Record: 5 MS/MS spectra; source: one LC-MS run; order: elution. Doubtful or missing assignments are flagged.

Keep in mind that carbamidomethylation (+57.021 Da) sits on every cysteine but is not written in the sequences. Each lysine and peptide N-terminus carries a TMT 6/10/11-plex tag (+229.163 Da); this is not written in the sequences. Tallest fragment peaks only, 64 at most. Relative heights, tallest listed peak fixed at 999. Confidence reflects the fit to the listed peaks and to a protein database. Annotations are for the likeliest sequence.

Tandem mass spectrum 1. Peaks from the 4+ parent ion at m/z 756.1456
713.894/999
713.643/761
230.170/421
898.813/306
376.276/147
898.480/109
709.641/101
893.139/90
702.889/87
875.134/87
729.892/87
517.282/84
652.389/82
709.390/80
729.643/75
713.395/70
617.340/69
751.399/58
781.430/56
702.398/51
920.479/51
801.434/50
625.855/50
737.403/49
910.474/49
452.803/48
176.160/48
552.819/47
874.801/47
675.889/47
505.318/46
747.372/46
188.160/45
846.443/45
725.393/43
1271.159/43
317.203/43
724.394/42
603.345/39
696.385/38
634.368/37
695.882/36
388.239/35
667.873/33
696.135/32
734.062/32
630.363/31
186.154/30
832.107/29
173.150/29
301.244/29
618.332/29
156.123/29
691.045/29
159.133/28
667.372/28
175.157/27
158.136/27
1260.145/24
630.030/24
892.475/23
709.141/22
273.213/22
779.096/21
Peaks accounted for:
| m/z | ion |
|---|---|
| 376.276 | y1 |
| 505.318 | y2 |
| 652.389 | b7²⁺ |
| 713.395 | y4-H2O |
| 617.340 | y8-H2O²⁺ |
| 230.170 | intact tag |
Peptide call: TIQKNM[Oxidation]IDAGDALIYMEPEK, carrying a calcium ion in place of two protons (+37.947 Da) at an undetermined site, probability 20% / TIQKNMIDAGDALIYM[Oxidation]EPEK, carrying a calcium ion in place of two protons (+37.947 Da) at an undetermined site, probability 10%
Neutral mass: 3020.553 Da

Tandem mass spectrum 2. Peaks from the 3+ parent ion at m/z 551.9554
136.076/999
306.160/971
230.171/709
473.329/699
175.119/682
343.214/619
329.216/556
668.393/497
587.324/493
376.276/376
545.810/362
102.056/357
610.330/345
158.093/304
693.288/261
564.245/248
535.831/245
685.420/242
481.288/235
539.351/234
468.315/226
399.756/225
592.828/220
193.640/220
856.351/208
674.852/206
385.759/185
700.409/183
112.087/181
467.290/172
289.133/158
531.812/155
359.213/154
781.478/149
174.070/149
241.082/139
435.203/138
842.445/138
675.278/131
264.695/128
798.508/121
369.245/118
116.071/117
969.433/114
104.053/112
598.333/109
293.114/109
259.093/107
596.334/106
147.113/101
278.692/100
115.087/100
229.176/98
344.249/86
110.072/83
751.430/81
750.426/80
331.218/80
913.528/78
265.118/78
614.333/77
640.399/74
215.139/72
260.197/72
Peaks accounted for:
| m/z | ion |
|---|---|
| 175.119 | y1 |
| 306.160 | y2 |
| 435.203 | y3 |
| 564.245 | y4 |
| 693.288 | y5 |
| 856.351 | y6 |
| 969.433 | y7 |
| 193.640 | b1²⁺ |
| 278.692 | b3²⁺ |
| 685.420 | b4 |
| 343.214 | b4²⁺ |
| 798.508 | b5 |
| 399.756 | b5²⁺ |
| 481.288 | b6²⁺ |
| 545.810 | b7²⁺ |
| 610.330 | b8²⁺ |
| 674.852 | b9²⁺ |
| 158.093 | y1-NH3 |
| 289.133 | y2-NH3 |
| 675.278 | y5-H2O |
| 468.315 | b2-NH3 |
| 539.351 | b3-NH3 |
| 668.393 | b4-NH3 |
| 781.478 | b5-NH3 |
| 241.082 | int(EE-H2O) |
| 259.093 | int(EE) |
| 265.118 | int(YE-CO) |
| 293.114 | int(YE) |
| 102.056 | E immonium |
| 104.053 | M immonium |
| 112.087 | R-NH3 immonium |
| 136.076 | Y immonium |
| 230.171 | intact tag |
Peptide call: RVAELYEEEMR, probability 99%
Modifications: only the fixed ones
Precursor error: +2.9 ppm
Explained intensity: 65%
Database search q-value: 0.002
Protein's organism: Mus musculus
Neutral mass: 1652.844 Da

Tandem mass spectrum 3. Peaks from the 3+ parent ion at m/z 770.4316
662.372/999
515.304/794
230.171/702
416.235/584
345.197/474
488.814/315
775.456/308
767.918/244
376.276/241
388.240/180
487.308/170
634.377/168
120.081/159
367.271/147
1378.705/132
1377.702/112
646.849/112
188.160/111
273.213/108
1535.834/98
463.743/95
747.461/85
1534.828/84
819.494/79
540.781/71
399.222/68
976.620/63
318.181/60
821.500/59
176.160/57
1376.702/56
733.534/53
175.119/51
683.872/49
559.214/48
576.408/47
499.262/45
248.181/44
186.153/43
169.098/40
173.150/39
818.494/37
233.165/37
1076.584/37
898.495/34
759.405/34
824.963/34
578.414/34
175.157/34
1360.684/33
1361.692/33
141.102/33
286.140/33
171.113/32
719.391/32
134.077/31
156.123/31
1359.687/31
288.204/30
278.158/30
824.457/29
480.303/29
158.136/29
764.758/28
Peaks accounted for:
| m/z | ion |
|---|---|
| 376.276 | y1 |
| 733.534 | y2 |
| 367.271 | y2²⁺ |
| 976.620 | y4 |
| 488.814 | y4²⁺ |
| 683.872 | y7²⁺ |
| 719.391 | y8²⁺ |
| 1534.828 | y9 |
| 767.918 | y9²⁺ |
| 824.457 | y10²⁺ |
| 345.197 | b1 |
| 416.235 | b2 |
| 515.304 | b3 |
| 662.372 | b4 |
| 775.456 | b5 |
| 480.303 | y4-NH3²⁺ |
| 646.849 | y6-NH3²⁺ |
| 759.405 | y9-NH3²⁺ |
| 388.240 | a2 |
| 487.308 | a3 |
| 634.377 | a4 |
| 747.461 | a5 |
| 764.758 | prec-NH3³⁺ |
| 141.102 | int(PA-CO) |
| 169.098 | int(PA) |
| 171.113 | int(AV) |
| 318.181 | int(AVF) |
| 559.214 | int(PAGW[Dioxidation]D) |
| 120.081 | F immonium |
| 230.171 | intact tag |
| 824.963 | y10²⁺ isotope |
| 1535.834 | y9 isotope |
Peptide call: DAVFIPAGW[Dioxidation]DNEKK, probability 85%
Modifications: dioxidation on W9
Precursor error: +2.5 ppm
Explained intensity: 79%
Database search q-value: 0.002
Protein's organism: Mus musculus
Neutral mass: 2308.273 Da

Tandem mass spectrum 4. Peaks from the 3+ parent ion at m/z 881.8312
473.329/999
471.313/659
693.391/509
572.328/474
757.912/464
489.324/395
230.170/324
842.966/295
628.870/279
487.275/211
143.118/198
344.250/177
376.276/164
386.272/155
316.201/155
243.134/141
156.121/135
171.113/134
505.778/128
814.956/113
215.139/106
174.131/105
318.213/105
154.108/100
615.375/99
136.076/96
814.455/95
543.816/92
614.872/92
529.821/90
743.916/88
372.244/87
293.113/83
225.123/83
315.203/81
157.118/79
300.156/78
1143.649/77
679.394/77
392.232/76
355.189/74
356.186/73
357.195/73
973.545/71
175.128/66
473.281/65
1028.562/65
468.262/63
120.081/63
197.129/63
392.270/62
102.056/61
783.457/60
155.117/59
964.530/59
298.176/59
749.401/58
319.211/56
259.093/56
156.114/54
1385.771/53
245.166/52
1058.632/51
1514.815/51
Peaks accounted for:
| m/z | ion |
|---|---|
| 376.276 | y1 |
| 489.324 | y2 |
| 245.166 | y2²⁺ |
| 386.272 | b1 |
| 973.545 | b6 |
| 487.275 | b6²⁺ |
| 543.816 | b7²⁺ |
| 1143.649 | b8 |
| 572.328 | b8²⁺ |
| 628.870 | b9²⁺ |
| 1385.771 | b10 |
| 693.391 | b10²⁺ |
| 1514.815 | b11 |
| 757.912 | b11²⁺ |
| 814.455 | b12²⁺ |
| 842.966 | b13²⁺ |
| 471.313 | y2-H2O |
| 749.401 | b11-NH3²⁺ |
| 300.156 | int(GLE) |
| 102.056 | E immonium |
| 120.081 | F immonium |
| 230.170 | intact tag |
| 814.956 | b12²⁺ isotope |
Peptide call: RPFTQNLGLEELGIELDP[Oxidation]K, probability 75%
Neutral mass: 2642.472 Da

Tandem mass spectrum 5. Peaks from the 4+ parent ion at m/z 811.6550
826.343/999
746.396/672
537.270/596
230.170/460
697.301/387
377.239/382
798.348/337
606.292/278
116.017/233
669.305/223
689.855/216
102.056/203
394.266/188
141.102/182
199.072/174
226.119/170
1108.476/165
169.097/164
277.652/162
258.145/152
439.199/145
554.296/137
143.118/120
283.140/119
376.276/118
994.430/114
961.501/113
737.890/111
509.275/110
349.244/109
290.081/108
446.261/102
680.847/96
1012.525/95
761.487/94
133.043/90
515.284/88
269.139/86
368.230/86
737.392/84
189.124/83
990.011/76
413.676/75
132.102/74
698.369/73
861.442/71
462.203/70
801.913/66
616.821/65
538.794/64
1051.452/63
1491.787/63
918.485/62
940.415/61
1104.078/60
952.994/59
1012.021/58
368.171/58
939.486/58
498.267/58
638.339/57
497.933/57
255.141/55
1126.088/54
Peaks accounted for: no assignments
Peptide call: unidentified
Neutral mass: 3242.591 Da

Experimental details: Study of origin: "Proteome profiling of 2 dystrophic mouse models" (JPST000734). Organism(s): Mus musculus. Conditions of this sample: strain: C57BL/6 background; material: tibialis anterior muscle; health: mixed: healthy and Duchenne muscular dystrophy models; time: 16 weeks of age; multiplexed genotypes: wild type, mdx, mdx52 (3 mice each); fraction: IEF fraction 53. Digestion was done with trypsin. Instrument: Q Exactive, HCD.